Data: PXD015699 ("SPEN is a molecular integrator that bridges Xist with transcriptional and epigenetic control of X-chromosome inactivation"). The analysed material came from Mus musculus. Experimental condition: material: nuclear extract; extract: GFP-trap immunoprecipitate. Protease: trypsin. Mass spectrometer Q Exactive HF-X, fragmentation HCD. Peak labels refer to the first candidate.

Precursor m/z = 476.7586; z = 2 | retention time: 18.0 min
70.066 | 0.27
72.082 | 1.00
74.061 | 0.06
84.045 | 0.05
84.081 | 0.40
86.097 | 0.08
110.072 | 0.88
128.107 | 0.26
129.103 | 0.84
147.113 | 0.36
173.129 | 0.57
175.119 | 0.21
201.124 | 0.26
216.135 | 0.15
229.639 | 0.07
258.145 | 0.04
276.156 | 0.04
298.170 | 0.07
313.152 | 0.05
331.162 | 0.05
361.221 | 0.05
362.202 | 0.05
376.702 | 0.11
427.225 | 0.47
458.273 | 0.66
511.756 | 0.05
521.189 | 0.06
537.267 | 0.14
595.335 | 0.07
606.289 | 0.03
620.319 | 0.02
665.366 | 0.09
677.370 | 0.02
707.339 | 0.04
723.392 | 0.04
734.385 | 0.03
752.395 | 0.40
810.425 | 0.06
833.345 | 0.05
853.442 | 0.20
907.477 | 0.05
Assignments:
- 147.11: y1
- 276.16: y2
- 537.27: y4
- 665.37: y5
- 752.40: y6
- 376.70: y6++
- 853.44: y7
- 427.23: y7++
- 201.12: b2
- 129.10: y1-H2O
- 258.15: y2-H2O
- 734.39: y6-H2O
- 173.13: a2
- 216.14: int(SK)
- 72.08: V immonium
- 74.06: T immonium
- 84.05: E-H2O immonium
- 84.08: K-NH3 immonium
Hits:
1. VTSKNFEK (prob. 99%)
Chemical formula: C42H69N11O14 | Calculated monoisotopic mass: 951.5025 Da | Mass error: +0.1 ppm | Bonds covered: 6 of 7 | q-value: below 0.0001 | From protein: Pumilio homolog 3 (Pum3, Q8BKS9) | Protein positions: 47-54 | Order not shown by the fragments: N5-F6